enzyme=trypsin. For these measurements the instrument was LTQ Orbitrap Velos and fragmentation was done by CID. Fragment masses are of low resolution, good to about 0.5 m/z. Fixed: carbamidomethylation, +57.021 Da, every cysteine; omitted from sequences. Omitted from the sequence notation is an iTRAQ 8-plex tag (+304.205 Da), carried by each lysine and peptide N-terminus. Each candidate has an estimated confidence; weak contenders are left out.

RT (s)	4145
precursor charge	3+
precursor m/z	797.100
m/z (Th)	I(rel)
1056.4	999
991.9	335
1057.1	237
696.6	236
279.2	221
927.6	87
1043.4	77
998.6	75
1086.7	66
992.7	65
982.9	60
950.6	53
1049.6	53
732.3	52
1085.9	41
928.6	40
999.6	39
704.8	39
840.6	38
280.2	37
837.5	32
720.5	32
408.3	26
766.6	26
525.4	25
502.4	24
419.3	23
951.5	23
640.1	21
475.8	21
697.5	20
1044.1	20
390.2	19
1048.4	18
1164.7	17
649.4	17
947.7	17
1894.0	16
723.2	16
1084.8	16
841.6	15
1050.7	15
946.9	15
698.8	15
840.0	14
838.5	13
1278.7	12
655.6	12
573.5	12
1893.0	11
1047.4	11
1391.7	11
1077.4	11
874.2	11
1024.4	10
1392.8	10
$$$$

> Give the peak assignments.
[(279.2, "y2"), (408.3, "y3"), (840.6, "y4"), (927.6, "y5"), (998.6, "y6"), (720.5, "y10^2+"), (419.3, "b1"), (837.5, "b5"), (950.6, "b6"), (475.8, "b6^2+"), (1049.6, "b7"), (525.4, "b7^2+"), (1164.7, "b8"), (1278.7, "b9"), (640.1, "b9^2+"), (696.6, "b10^2+"), (732.3, "b11^2+"), (991.9, "b13^2+"), (1056.4, "b14^2+"), (982.9, "b13-18^2+"), (838.5, "b5 isotope"), (841.6, "y4 isotope"), (928.6, "y5 isotope"), (951.5, "b6 isotope"), (999.6, "y6 isotope"), (1050.7, "b7 isotope")]

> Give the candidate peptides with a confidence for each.
NSM(+15.99)IALVDNLASKEPY (confidence 99%)

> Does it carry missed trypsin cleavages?
Total missed: 1 (after K13).

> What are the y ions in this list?
y2, y3, y4, y5, y6 and y10.

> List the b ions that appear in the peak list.
b1, b5, b6, b7, b8, b9, b10, b11, b13 and b14.

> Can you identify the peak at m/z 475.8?
At m/z 475.8: b6^2+, corresponding to the first 6 residues (NSMIAL), charge 2+.